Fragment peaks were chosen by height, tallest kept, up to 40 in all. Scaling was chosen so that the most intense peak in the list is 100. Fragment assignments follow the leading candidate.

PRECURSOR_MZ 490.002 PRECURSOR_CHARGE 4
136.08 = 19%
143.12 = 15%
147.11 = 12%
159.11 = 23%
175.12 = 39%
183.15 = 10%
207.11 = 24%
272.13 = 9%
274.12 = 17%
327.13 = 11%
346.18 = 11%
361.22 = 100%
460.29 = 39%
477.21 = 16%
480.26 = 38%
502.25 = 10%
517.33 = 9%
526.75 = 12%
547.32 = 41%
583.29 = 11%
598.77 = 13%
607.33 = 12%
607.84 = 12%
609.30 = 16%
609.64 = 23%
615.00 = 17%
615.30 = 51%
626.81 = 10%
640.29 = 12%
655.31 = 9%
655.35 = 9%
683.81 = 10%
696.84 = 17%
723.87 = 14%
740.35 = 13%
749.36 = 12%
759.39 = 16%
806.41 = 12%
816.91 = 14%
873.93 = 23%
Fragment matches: y1 +R = 175.12, y3 +SV = 361.22, y4 +V = 460.29, y5 +S = 547.32, y12(2+) = 655.35, y13(2+) +H = 723.87, y14(2+) +A = 759.39, y15(2+) +D = 816.91, y16(2+) +N = 873.93, b10(2+) = 583.29, b11(2+) +S = 626.81, b12(2+) +G = 655.31, b14(2+) +TS = 749.36, b13-H2O(2+) = 696.84, b14-H2O(2+) = 740.35, a2 = 183.15, internal PND = 327.13
What it could be:
1. LPNDAHFRDVSGTSVSVR (99%)
PTMs: none
Molecular formula: C83H133N27O28
Calculated mass: 1955.9813 Da
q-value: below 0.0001
Order taken from the database: L1-P2, F7-V10, S16-V17

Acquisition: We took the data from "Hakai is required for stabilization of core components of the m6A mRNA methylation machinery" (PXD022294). The sample under study is from Drosophila melanogaster. Conditions of this sample: strain: S2R+; material: cells; genotype: control knockdown (lacZ dsRNA). Proteolytic enzyme: trypsin. Mass spectrometer Q Exactive Plus, fragmentation HCD.